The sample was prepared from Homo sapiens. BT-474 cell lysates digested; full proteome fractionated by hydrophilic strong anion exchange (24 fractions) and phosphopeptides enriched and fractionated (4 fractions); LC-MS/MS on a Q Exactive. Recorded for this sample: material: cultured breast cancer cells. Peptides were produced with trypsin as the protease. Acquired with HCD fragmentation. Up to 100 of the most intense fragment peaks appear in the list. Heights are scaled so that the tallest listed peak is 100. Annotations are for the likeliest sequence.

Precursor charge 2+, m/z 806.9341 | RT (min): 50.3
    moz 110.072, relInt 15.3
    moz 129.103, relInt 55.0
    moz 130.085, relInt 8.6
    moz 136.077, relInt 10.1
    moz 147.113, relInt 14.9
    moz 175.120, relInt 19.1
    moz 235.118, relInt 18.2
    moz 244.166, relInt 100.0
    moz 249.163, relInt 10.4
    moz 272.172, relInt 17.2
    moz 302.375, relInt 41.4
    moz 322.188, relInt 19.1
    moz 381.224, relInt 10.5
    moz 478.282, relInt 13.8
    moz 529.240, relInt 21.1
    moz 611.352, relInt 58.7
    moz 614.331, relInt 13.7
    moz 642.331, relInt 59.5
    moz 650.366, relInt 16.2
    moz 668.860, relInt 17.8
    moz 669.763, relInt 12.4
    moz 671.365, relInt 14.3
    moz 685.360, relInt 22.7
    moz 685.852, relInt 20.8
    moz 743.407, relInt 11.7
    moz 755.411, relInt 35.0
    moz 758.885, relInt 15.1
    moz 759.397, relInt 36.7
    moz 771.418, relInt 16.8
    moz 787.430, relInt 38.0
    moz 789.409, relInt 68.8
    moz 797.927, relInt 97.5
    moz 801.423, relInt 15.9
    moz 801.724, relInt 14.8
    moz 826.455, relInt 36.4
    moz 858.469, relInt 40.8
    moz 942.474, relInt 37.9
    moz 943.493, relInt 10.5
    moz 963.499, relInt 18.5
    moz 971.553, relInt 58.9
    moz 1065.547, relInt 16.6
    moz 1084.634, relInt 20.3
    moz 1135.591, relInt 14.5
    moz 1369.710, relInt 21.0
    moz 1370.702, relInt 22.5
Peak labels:
- y1, 147.113
- y2, 244.166
- y3, 381.224
- y4, 478.282
- y6, 650.366
- y7, 787.430
- y8, 858.469
- y9, 971.553
- y10, 1084.634
- y11(2+), 611.352
- y12(2+), 668.860
- b4, 529.240
- b5, 642.331
- b6, 755.411
- b7, 826.455
- b8, 963.499
- b10, 1135.591
- b12, 1369.710
- b12(2+), 685.360
- y1-H2O, 129.103
- y1-NH3, 130.085
- a2, 249.163
- a5, 614.331
- precursor-H2O(2+), 797.927
- LAH internal, 322.188
- immonium H, 110.072
- immonium Y, 136.077
- b12 isotope, 1370.702
ID: YLDHLLAHTAPHPK
Probability correct: 99%
Elemental formula: C75H113N21O19
Precursor mass error: +0.9 ppm
From protein: Phosphorylase b kinase regulatory subunit alpha, skeletal muscle isoform (PHKA1, P46020)
Organism: Homo sapiens
Measured neutral mass: 1611.854 Da